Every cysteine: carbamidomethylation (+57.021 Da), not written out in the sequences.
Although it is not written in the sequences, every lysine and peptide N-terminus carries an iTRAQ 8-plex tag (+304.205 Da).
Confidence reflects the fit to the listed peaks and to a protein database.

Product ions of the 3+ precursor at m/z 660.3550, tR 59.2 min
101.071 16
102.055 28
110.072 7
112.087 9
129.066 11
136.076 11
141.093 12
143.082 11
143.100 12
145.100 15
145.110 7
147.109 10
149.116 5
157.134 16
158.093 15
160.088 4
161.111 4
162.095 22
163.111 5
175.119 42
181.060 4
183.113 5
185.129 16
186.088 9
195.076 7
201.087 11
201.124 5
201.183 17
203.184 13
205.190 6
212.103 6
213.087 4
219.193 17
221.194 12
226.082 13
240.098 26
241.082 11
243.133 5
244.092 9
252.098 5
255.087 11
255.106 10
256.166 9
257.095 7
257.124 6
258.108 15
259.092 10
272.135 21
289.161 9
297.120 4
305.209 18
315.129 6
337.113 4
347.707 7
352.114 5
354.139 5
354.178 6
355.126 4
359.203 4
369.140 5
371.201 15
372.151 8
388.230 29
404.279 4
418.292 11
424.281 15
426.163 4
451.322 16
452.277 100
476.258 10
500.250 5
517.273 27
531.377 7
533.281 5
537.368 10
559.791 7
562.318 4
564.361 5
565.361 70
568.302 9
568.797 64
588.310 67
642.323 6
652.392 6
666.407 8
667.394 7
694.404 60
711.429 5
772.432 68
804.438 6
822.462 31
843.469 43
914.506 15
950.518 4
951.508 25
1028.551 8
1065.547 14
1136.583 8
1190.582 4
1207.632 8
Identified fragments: {"y1+": 175.119, "y2+": 289.161, "y3+": 388.230, "y4+": 517.273, "y5+": 588.310, "y7+": 772.432, "y8+": 843.469, "y9+": 914.506, "y10+": 1028.551, "b1+": 452.277, "b2+": 565.361, "b3+": 694.404, "b4+": 822.462, "b5+": 951.508, "b6+": 1065.547, "b7+": 1136.583, "b8+": 1207.632, "y1-NH3+": 158.093, "y2-NH3+": 272.135, "y3-NH3+": 371.201, "y4-NH3+": 500.250, "y6-NH3+": 642.323, "b8-NH3+": 1190.582, "a1+": 424.281, "a2+": 537.368, "a3+": 666.407, "int(AA)": 143.082, "int(AL-CO)": 157.134, "int(AL)": 185.129, "int(NA)": 186.088, "int(AE)": 201.087, "int(EQ-H2O)": 240.098, "int(LE)": 243.133, "int(Q(deam)N)": 244.092, "int(AAL)": 256.166, "int(NAA)": 257.124, "int(EQ)": 258.108, "int(Q(deam)NA)": 315.129, "int(QQ(deam)N)": 372.151, "imm(Q)": 101.071, "imm(E)": 102.055, "imm(R-NH3)": 112.087}
Call: FLEQQ(deam)NAALAAEVNR
Match confidence: 0.98
Precursor error: +0.3 ppm
Intensity explained: 64%
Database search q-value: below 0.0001
Protein: Desmin (DES, P17661)
Organism: Homo sapiens
Order not shown by the fragments: L9-A10

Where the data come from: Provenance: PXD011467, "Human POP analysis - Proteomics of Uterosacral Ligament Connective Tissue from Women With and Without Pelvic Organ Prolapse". Derived from Homo sapiens. Conditions of this sample: material: uterosacral ligament connective tissue. The digest was prepared with trypsin. The instrument was Q Exactive.